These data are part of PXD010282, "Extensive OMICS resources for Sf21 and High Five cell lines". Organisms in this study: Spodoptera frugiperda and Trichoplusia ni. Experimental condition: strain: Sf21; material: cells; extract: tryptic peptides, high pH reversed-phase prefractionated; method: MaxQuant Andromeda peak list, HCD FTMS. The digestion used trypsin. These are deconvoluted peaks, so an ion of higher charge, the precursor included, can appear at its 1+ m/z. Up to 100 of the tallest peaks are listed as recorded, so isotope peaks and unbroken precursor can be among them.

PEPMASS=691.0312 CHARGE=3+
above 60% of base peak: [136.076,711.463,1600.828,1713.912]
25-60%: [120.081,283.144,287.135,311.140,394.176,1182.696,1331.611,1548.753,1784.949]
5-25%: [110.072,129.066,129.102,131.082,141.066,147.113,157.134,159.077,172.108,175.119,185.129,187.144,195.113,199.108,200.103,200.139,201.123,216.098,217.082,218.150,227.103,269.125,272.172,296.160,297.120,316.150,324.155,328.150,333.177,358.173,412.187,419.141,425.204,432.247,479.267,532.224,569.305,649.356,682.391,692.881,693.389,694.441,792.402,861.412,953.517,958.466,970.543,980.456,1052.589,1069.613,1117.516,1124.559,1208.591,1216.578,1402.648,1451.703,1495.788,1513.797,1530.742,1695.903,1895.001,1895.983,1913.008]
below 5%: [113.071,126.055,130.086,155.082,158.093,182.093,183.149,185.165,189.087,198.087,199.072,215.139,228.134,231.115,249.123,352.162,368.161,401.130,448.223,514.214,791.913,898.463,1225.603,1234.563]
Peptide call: ASQALSESDLVSGDLGLRPR (99%)
Calculated mass: 2070.0705 Da
Share of listed intensity explained: 51%
Bond coverage: 13 of 19
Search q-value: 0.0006
Observed mass: 2070.072 Da
Residues the ladder does not order: A1-S2, S8-D9, S12-D14, L15-G16, L17-R18
Peak identities:
1600.83  y(15)
1713.91  y(16)
711.46  y(6)
1784.95  y(17)
1182.70  y(11)
287.14  b(3)
358.17  b(4)
1513.80  y(14)
692.88  y(13)^2
970.54  y(9)
269.13  b(3)-18
953.52  y(9)-17
272.17  y(2)
216.10  internal SQ
1069.61  y(10)
1895.00  y(18)-18
693.39  y(13)^2 M+1
175.12  y(1)
159.08  b(2)
131.08  a(2)
141.07  b(2)-18
217.08  internal SE
200.10  internal QA
1695.90  y(16)-18
185.13  internal AL
1530.74  b(16)
1495.79  y(14)-18
1052.59  y(10)-17
316.15  internal SDL
419.14  internal SESD
792.40  y(15)-17^2
201.12  internal LS
172.11  internal QA-28
1913.01  y(18)
157.13  internal AL-28
694.44  y(6)-17
198.09  internal SQ-18
791.91  y(15)-18^2
199.07  internal SE-18
158.09  y(1)-17
189.09  internal SE-28